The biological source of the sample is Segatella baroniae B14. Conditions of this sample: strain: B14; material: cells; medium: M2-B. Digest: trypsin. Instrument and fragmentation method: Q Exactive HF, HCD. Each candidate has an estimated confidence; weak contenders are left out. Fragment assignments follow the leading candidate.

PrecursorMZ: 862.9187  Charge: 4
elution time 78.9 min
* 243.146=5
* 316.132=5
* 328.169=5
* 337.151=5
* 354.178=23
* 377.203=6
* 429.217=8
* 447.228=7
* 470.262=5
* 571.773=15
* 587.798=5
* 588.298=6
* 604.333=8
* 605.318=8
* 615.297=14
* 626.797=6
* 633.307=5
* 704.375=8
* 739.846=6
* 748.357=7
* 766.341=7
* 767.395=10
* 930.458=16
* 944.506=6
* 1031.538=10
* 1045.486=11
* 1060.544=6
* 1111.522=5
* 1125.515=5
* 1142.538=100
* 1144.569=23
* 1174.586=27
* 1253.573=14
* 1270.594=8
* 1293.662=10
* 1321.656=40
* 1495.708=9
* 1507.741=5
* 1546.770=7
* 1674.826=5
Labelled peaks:
* 328.169 = b3-H2O
* 354.178 = int PQQ
* 377.203 = y3
* 429.217 = b4-H2O
* 447.228 = b4
* 571.773 = y9^2
* 604.333 = y5
* 615.297 = b5-H2O
* 626.797 = y10-H2O^2
* 633.307 = b5
* 739.846 = y12-NH3^2
* 748.357 = y12^2
* 766.341 = int PDYYNL
* 767.395 = y6
* 930.458 = y7
* 1045.486 = y8
* 1142.538 = y9
* 1253.573 = y10-NH3
* 1270.594 = y10
* 1495.708 = y12
* 1674.826 = b16-H2O
Rank 1: LTMTWPIAAVDHPSTANFPQQPDYYNLTEK [90%]
Modified residues: none; Molecular formula: C157H230N38O48S; Calculated monoisotopic mass: 3447.6445 Da; Explained intensity: 60%; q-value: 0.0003; Protein match: Exo-1,4-beta glucosidase (PBR_0352, D8DY03); Location: 575-604